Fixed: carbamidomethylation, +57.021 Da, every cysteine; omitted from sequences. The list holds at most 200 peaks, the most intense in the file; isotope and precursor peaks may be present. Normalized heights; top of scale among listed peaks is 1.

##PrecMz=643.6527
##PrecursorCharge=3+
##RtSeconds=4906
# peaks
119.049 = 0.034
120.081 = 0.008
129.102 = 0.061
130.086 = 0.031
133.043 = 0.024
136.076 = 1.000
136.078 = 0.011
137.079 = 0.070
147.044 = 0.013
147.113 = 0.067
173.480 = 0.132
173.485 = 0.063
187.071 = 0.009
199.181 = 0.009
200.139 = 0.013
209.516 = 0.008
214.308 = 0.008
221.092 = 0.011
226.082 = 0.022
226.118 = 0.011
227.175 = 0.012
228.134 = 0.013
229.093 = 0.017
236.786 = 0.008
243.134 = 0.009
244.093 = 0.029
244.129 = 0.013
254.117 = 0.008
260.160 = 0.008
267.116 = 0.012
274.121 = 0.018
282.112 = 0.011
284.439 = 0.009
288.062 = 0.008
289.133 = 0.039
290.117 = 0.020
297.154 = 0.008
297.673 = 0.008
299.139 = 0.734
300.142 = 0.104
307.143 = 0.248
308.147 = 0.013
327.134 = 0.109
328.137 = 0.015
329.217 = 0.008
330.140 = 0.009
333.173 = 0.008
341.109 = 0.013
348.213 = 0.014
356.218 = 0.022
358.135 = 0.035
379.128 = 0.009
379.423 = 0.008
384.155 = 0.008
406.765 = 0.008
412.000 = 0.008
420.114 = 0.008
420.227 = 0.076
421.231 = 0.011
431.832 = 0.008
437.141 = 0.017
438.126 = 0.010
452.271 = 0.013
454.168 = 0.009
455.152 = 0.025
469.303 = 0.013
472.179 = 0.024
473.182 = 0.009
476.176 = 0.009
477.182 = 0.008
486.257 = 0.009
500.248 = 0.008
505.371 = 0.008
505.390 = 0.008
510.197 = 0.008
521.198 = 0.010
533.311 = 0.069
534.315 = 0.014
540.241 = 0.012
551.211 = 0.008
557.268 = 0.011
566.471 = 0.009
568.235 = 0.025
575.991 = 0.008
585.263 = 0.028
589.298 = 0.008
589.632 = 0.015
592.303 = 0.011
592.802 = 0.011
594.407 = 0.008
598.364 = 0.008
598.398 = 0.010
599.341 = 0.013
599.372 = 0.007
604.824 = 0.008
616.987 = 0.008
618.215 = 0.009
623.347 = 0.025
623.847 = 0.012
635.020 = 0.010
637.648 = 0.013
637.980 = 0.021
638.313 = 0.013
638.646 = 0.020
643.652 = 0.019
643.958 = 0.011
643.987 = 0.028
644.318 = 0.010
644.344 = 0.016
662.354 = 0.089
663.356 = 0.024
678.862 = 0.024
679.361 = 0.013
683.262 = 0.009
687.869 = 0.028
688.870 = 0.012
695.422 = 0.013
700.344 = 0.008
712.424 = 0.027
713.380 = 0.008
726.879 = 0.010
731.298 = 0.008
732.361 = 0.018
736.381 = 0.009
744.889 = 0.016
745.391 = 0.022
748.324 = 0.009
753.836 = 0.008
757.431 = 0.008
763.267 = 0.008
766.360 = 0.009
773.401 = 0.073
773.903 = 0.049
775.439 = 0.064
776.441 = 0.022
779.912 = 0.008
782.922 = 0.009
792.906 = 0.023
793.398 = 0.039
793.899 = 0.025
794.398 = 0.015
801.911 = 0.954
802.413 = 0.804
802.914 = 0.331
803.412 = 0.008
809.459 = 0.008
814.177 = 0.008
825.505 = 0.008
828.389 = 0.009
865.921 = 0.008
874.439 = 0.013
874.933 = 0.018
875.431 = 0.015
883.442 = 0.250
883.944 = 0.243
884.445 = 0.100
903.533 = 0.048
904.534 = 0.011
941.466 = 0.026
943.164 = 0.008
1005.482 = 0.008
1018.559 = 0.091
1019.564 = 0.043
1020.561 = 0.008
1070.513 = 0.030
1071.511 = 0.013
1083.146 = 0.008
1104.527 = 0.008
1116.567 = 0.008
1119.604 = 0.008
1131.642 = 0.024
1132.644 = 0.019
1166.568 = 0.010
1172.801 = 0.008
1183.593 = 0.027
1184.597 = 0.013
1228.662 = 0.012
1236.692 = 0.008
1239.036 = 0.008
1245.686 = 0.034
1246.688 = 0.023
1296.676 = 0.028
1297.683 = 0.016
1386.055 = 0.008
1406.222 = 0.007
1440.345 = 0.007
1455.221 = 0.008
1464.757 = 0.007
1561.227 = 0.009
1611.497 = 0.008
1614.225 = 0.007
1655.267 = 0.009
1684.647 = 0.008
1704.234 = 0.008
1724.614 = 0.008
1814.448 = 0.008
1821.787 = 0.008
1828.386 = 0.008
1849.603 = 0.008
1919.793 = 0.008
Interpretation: YYGGNENIDKIELLCK
Assignment confidence: 99%
Chemical formula: C85H133N21O28S
Bonds covered: 15 of 15
Stretches of unproven order: none
Annotation:
m/z 147.113: y1
m/z 307.143: y2
m/z 420.227: y3
m/z 533.311: y4
m/z 662.354: y5
m/z 775.439: y6
m/z 903.533: y7
m/z 452.271: y7++
m/z 1018.559: y8
m/z 1131.642: y9
m/z 1245.686: y10
m/z 623.347: y10++
m/z 687.869: y11++
m/z 744.889: y12++
m/z 773.401: y13++
m/z 801.911: y14++
m/z 883.442: y15++
m/z 589.298: y15+++
m/z 327.134: b2
m/z 384.155: b3
m/z 129.102: y1-H2O
m/z 130.086: y1-NH3
m/z 289.133: y2-H2O
m/z 290.117: y2-NH3
m/z 757.431: y6-H2O
m/z 1228.662: y10-NH3
m/z 678.862: y11-H2O++
m/z 736.381: y12-NH3++
m/z 792.906: y14-H2O++
m/z 793.398: y14-NH3++
m/z 874.439: y15-H2O++
m/z 874.933: y15-NH3++
m/z 299.139: a2
m/z 637.648: prec-H2O+++
m/z 637.980: prec-NH3+++
m/z 643.652: prec+++
m/z 199.181: internal LL-CO
m/z 200.139: internal NI-CO
m/z 221.092: internal YG
m/z 226.082: internal NE-H2O
m/z 227.175: internal LL
m/z 228.134: internal NI
m/z 229.093: internal GGN
m/z 243.134: internal IE
m/z 244.093: internal NE
m/z 244.129: internal DK
m/z 274.121: internal LC
m/z 356.218: internal IEL
m/z 358.135: internal NEN
m/z 469.303: internal IELL
m/z 486.257: internal DKIE
m/z 133.043: immonium C(cam)
m/z 136.076: immonium Y
m/z 137.079: immonium Y iso1
m/z 300.142: a2 iso1
m/z 308.147: y2 iso1
m/z 328.137: b2 iso1
m/z 421.231: y3 iso1
m/z 534.315: y4 iso1
m/z 589.632: y15+++ iso1
m/z 623.847: y10++ iso1
m/z 638.313: prec-NH3+++ iso1
m/z 638.646: prec-NH3+++ iso2
m/z 643.987: prec+++ iso1
m/z 644.318: prec+++ iso2
m/z 663.356: y5 iso1
m/z 679.361: y11-H2O++ iso1
m/z 745.391: y12++ iso1
m/z 773.903: y13++ iso1
m/z 776.441: y6 iso1
m/z 793.899: y14-NH3++ iso1
m/z 794.398: y14-NH3++ iso2
m/z 802.413: y14++ iso1
m/z 802.914: y14++ iso2
m/z 803.412: y14++ iso3
m/z 875.431: y15-NH3++ iso1
m/z 883.944: y15++ iso1
m/z 884.445: y15++ iso2
m/z 904.534: y7 iso1
m/z 1019.564: y8 iso1
m/z 1020.561: y8 iso2
m/z 1132.644: y9 iso1
m/z 1246.688: y10 iso1

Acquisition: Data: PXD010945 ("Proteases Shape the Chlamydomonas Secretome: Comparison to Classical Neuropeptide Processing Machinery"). In terms of species, the sample is from Chlamydomonas reinhardtii. Sample conditions: material: soluble secretome of mating gametes; extract: SDS-PAGE gel slice, tryptic digest. The peptides result from digestion with trypsin. Fragmentation was carried out by HCD, with Orbitrap Fusion as the instrument.